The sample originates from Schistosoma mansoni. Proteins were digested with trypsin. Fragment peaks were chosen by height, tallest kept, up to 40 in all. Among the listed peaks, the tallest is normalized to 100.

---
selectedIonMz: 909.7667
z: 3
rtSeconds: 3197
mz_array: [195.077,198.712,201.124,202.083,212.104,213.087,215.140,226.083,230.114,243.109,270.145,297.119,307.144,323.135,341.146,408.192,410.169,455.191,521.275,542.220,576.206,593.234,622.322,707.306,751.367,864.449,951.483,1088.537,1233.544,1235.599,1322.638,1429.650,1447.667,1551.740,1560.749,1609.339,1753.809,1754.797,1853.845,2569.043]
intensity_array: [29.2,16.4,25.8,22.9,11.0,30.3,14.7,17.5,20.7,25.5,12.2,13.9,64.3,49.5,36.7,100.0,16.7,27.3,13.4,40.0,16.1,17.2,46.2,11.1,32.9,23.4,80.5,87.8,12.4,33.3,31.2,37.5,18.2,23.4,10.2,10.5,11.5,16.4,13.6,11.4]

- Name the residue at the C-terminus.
  K (lysine).

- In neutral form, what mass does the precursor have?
  2726.278 Da, which is the difference m/z − 1.00728 multiplied by 3.

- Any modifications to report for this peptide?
  Yes. Modification list: carbamidomethylation on C23.

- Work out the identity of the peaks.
  201.124 → SL internal
202.083 → NS internal
212.104 → TQ-H2O internal
213.087 → b2-H2O
215.140 → LT internal
230.114 → TQ internal
243.109 → QN internal
307.144 → y2
341.146 → b3-H2O
408.192 → y3
455.191 → b4-H2O
521.275 → y4
542.220 → b5-H2O
622.322 → y5
751.367 → y6
864.449 → y7
951.483 → y8
1088.537 → y9
1235.599 → y10
1322.638 → y11
1551.740 → y13
1753.809 → y15

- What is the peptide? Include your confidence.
  ETQNSSLLTSDTQSFHSIETITC(cam)K
Estimated confidence: confident
Alternatives: none in contention

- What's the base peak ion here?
  m/z 408.192 is y3: the last 3 residues (TCK), charge 1+.

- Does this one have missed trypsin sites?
  The peptide contains none.

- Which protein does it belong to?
  Protein HID1 (A0A5K4EEH2), residues 806 to 829; it is shared, with other genes numbering 1.

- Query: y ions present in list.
  y2, y3, y4, y5, y6, y7, y8, y9, y10, y11, y13 and y15.